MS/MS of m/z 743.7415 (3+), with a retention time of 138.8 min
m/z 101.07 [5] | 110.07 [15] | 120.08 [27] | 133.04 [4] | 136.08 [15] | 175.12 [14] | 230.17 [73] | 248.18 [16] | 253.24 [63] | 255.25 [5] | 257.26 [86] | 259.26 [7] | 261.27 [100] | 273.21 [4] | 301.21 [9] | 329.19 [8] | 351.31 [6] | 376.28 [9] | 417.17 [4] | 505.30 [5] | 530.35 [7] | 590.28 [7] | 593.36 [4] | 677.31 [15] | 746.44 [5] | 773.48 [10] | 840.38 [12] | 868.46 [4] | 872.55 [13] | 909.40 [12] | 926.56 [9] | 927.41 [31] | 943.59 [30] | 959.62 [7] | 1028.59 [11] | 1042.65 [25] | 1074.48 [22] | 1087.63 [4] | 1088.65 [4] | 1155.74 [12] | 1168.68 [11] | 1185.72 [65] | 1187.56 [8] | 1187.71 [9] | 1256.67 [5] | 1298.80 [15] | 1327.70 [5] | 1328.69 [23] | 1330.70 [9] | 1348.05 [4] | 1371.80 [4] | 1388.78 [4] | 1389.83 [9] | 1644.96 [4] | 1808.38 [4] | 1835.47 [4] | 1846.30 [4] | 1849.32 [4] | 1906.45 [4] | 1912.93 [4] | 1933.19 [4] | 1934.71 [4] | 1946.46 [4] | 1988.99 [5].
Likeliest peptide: [TMT6plex]-AC[Carbamidomethyl]ESYSFLVAVSK[TMT6plex]PGR
Chance of being right: 0.99
Other candidates: none
Chemical formula: C94[13C]8H163N23[15N]2O28S | Monoisotopic mass: 2228.2029 Da | Precursor error: -0.1 ppm | Bonds covered: 12 of 15 | From protein: Phosphoinositide phospholipase C (MGAL_10B063215, A0A8B6GJX6) | Protein's organism: Mytilus galloprovincialis | Neutral mass: 2228.203 Da | Order taken from the database: C2-E3, S12-K13, P14-G15
Fragment ions:
m/z 101.07 [5] <?> | 110.07 [15] <?> | 120.08 [27] <imm F> | 133.04 [4] <imm C(cam)> | 136.08 [15] <imm Y> | 175.12 [14] <y1> | 230.17 [73] <cleaved tag> | 248.18 [16] <?> | 253.24 [63] <?> | 255.25 [5] <?> | 257.26 [86] <?> | 259.26 [7] <?> | 261.27 [100] <?> | 273.21 [4] <a1> | 301.21 [9] <b1> | 329.19 [8] <y3> | 351.31 [6] <?> | 376.28 [9] <?> | 417.17 [4] <?> | 505.30 [5] <?> | 530.35 [7] <?> | 590.28 [7] <b3> | 593.36 [4] <?> | 677.31 [15] <b4> | 746.44 [5] <?> | 773.48 [10] <y5> | 840.38 [12] <b5> | 868.46 [4] <?> | 872.55 [13] <y6> | 909.40 [12] <b6-18> | 926.56 [9] <y7-17> | 927.41 [31] <b6> | 943.59 [30] <y7> | 959.62 [7] <?> | 1028.59 [11] <?> | 1042.65 [25] <y8> | 1074.48 [22] <b7> | 1087.63 [4] <?> | 1088.65 [4] <?> | 1155.74 [12] <y9> | 1168.68 [11] <?> | 1185.72 [65] <?> | 1187.56 [8] <b8> | 1187.71 [9] <?> | 1256.67 [5] <?> | 1298.80 [15] <?> | 1327.70 [5] <?> | 1328.69 [23] <?> | 1330.70 [9] <?> | 1348.05 [4] <?> | 1371.80 [4] <?> | 1388.78 [4] <?> | 1389.83 [9] <?> | 1644.96 [4] <?> | 1808.38 [4] <?> | 1835.47 [4] <?> | 1846.30 [4] <?> | 1849.32 [4] <?> | 1906.45 [4] <?> | 1912.93 [4] <?> | 1933.19 [4] <?> | 1934.71 [4] <?> | 1946.46 [4] <?> | 1988.99 [5] <?>.

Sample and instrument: The specimen is from Mytilus galloprovincialis. Sample details: run type: fraction series; material: gills; mixed conditions: control, solvent control (acetone) and TDCPP 10 µg/L at 7 and 28 days; extract: high pH reversed-phase peptide fraction; fraction: fraction 8. The peptides come from proteins digested with trypsin. Analysis was carried out on LTQ Orbitrap Elite.